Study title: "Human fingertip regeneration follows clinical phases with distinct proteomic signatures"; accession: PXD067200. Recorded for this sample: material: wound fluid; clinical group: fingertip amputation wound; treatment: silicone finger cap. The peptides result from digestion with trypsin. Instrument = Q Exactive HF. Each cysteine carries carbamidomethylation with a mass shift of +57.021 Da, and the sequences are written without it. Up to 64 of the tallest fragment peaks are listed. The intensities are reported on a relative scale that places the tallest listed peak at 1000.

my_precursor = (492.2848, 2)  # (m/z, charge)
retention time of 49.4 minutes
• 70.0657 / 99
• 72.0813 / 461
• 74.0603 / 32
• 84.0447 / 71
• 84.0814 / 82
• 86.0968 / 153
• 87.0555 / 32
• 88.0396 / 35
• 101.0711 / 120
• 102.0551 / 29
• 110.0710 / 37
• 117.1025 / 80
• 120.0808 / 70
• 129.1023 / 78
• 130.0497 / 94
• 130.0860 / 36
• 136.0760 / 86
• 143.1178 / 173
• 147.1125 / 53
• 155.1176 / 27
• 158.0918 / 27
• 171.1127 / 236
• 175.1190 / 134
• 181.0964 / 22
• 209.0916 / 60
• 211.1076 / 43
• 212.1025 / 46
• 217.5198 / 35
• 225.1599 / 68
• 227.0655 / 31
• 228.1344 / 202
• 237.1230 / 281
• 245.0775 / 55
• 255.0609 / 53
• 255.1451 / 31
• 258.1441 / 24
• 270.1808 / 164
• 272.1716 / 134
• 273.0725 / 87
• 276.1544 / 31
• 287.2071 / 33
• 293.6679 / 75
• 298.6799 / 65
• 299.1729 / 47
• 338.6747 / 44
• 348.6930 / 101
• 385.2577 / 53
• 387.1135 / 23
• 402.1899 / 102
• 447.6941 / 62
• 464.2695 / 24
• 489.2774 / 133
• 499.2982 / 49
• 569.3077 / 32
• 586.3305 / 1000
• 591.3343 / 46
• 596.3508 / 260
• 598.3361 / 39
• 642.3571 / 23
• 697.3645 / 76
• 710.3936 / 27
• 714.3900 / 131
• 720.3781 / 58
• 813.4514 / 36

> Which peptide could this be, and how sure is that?
- GLVQPGGSLR: 0.99

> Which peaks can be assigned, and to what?
175.12 = y1; 489.28 = y5; 586.33 = y6; 293.67 = y6^2+; 714.39 = y7; 813.45 = y8; 171.11 = b2; 270.18 = b3; 158.09 = y1-NH3; 569.31 = y6-NH3; 697.36 = y7-NH3; 348.69 = y7-H2O^2+; 143.12 = a2; 212.10 = internal PGG; 228.13 = internal VQ; 258.14 = internal GSL; 70.07 = immonium P; 72.08 = immonium V; 84.04 = immonium Q-NH3; 86.10 = immonium L/I; 101.07 = immonium Q